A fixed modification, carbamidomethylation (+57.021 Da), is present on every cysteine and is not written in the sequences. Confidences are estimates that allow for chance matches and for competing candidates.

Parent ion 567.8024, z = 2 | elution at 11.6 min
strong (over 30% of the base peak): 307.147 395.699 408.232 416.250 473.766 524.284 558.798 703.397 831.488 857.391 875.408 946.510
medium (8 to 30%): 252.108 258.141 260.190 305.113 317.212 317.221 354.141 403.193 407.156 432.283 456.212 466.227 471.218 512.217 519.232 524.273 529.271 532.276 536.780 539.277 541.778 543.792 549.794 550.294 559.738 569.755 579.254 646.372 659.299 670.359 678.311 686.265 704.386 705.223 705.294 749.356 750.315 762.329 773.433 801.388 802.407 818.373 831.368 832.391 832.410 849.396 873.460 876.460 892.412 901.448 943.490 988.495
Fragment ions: {"317.221": "y3", "416.250": "y8^2", "471.218": "b5-18", "473.766": "y9^2", "524.284": "y10^2", "558.798": "precursor-18^2", "646.372": "y6", "703.397": "y7", "705.294": "b7", "818.373": "b8", "831.488": "y8", "857.391": "b9-18", "875.408": "b9", "946.510": "y9", "988.495": "b10"}
Hits:
- STDKGESLGIK (0.99)
PTMs: none
Precursor mass error: -2.3 ppm
Matched intensity: 38%
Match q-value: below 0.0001
Species: Homo sapiens
Precursor neutral mass: 1133.590 Da
Peptide ends: one end was not made by the enzyme

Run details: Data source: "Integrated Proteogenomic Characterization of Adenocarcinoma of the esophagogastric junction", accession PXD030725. Organism: Homo sapiens. Protease: trypsin. Data were collected on autoflex.